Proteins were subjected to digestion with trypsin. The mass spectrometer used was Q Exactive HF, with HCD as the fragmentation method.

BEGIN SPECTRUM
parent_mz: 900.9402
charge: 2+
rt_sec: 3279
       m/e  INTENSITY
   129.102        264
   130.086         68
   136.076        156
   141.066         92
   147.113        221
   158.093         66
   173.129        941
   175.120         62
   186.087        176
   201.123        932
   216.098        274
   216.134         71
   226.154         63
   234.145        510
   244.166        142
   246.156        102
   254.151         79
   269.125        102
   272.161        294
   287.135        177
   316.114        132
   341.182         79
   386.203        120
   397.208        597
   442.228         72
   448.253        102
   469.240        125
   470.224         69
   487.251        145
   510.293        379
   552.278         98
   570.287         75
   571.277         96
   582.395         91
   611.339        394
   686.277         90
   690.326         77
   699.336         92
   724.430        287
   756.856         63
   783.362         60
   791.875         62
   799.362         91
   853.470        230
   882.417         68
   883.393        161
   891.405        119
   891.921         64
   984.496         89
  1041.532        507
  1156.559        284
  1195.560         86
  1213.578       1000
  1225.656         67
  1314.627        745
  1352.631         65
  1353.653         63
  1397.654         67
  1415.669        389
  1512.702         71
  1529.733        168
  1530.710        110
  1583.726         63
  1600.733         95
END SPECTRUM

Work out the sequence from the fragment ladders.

The precursor is at m/z 900.9402, its charge is 2+, and its neutral mass is 1799.866 Da.

y series | from C-terminus | start H2O + H+ (19.018):
y1 147.113: +128.095 = K
y2 234.145: +87.032 = S
y3 397.208: +163.063 = Y
y4 510.293: +113.085 = L/I
y5 611.339: +101.046 = T
y6 724.430: +113.091 = L/I
y7 853.470: +129.040 = E
y8 984.496: +131.026 = M
y9 1041.532: +57.036 = G
y10 1156.559: +115.027 = D
y11 1213.578: +57.019 = G
y12 1314.627: +101.049 = T
y13 1415.669: +101.042 = T
What is left from the last y ion to MH+: 385.20 = a gap, left open

The b ions, taken from the N-terminus, build up from a proton (1.007):
b2 201.123: +200.116 = a gap (could be L/I + S, or T + V, in either order)
b3 272.161: +71.038 = A
b4 386.203: +114.042 = N
b5 487.251: +101.048 = T

Combined: {200.116}ANTTGDGMELTLYSK. These steps give only the mass of each gap. I and L are not distinguished.

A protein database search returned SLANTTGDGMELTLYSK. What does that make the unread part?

- SL: calculated 200.116, observed 200.116
Peptide mass: 1799.861 Da (calculated).

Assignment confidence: very high, 99%
Ion assignments: y1 at 147.11, y2 at 234.15, y3 at 397.21, y4 at 510.29, y5 at 611.34, y6 at 724.43, y7 at 853.47, y8 at 984.50, y9 at 1041.53, y10 at 1156.56, y11 at 1213.58, y12 at 1314.63, y13 at 1415.67, y14 at 1529.73, b2 at 201.12, b3 at 272.16, b4 at 386.20, b5 at 487.25, y1-H2O at 129.10, y1-NH3 at 130.09, y2-H2O at 216.13, y11-H2O at 1195.56, y13-H2O at 1397.65, y13-H2O 2+ at 699.34, y14-NH3 at 1512.70, y14-NH3 2+ at 756.86, y15-NH3 at 1583.73, y15-H2O 2+ at 791.88, b3-H2O at 254.15, b5-H2O at 469.24, b5-NH3 at 470.22, b6-H2O at 570.29, b6-NH3 at 571.28, b9-H2O at 799.36, a2 at 173.13, a3 at 244.17, prec-H2O 2+ at 891.92, internal AN-CO at 158.09, internal AN at 186.09, internal NT at 216.10, internal ANT-H2O at 269.13, internal ANT at 287.14, imm(Y) at 136.08